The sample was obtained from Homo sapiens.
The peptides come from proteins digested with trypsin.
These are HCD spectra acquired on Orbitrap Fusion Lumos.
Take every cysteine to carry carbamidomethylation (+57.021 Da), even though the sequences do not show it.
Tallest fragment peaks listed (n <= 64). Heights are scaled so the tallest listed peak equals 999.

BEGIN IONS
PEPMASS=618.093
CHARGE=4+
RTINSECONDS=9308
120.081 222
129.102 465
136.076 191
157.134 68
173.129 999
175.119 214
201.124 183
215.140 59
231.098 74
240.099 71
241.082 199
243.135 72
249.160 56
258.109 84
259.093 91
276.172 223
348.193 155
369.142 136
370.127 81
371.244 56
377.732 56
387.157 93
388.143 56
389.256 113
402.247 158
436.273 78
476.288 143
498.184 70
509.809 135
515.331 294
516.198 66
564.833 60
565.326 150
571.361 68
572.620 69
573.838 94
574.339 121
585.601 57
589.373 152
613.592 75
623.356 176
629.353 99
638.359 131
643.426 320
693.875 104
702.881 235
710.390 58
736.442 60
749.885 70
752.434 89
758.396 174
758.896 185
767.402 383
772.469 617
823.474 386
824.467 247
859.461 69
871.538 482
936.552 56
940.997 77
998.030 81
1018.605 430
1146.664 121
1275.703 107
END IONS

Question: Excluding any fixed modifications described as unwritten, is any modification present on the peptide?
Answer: No, none.

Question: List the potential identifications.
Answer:
1. SIFKIYAIEEEQFVEKLNLR (firm)

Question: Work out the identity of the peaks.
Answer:
120.081  imm F
136.076  imm Y
173.129  a2
175.119  y1
201.124  b2
215.140  IE-CO internal
231.098  EE-CO internal
240.099  EQ-H2O internal
241.082  EE-H2O internal
243.135  IE internal
258.109  EQ internal
259.093  EE internal
276.172  FK internal
348.193  b3
377.732  y6-H2O^2+
389.256  IFK internal
402.247  y3
436.273  y7^2+
476.288  b4
509.809  y8^2+
515.331  y4
516.198  EEEQ internal
564.833  y9-H2O^2+
565.326  y9-NH3^2+
571.361  b5-H2O
573.838  y9^2+
574.339  y9^2+ M+1
589.373  b5
613.592  parent-H2O^4+
629.353  y10-H2O^2+
638.359  y10^2+
643.426  y5
693.875  y11-H2O^2+
702.881  y11^2+
752.434  b6
758.396  y12-H2O^2+
758.896  y12-H2O^2+ M+1
767.402  y12^2+
772.469  y6
823.474  b7
859.461  y14^2+
871.538  y7
936.552  b8
940.997  y15^2+
1018.605  y8
1146.664  y9
1275.703  y10

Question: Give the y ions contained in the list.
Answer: y1, y3, y4, y5, y6, y7, y8, y9, y10, y11, y12, y14 and y15.

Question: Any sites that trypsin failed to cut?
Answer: The enzyme failed to cut after K4 and K16, giving a count of 2.

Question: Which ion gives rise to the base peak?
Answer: It is a2 at m/z 173.129: the first 2 residues (SI), charge 1+, minus CO.